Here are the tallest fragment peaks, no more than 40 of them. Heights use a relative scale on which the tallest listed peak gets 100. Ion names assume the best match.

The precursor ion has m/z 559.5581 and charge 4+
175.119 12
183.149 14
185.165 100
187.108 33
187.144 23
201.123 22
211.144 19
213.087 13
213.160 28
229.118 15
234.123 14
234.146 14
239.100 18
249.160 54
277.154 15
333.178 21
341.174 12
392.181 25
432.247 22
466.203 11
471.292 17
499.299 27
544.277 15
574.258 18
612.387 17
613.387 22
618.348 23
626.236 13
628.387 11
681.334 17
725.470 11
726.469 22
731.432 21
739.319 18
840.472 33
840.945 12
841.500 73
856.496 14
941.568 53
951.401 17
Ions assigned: {"y3": 333.18, "y4": 432.25, "y5": 618.35, "y6": 731.43, "y8": 941.57, "y8^2": 471.29, "b2": 213.16, "a2": 185.17, "int(AEHQ)": 466.20}
Peptide call: LVETLC(cam)AEHQIPLIK(cm)VADK [tentative]
Measured neutral mass: 2234.203 Da

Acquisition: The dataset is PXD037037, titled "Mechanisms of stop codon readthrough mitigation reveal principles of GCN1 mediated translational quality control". The study's record names Caenorhabditis elegans and Homo sapiens. The protease used was trypsin. Spectra from Q Exactive HF, fragmentation method HCD.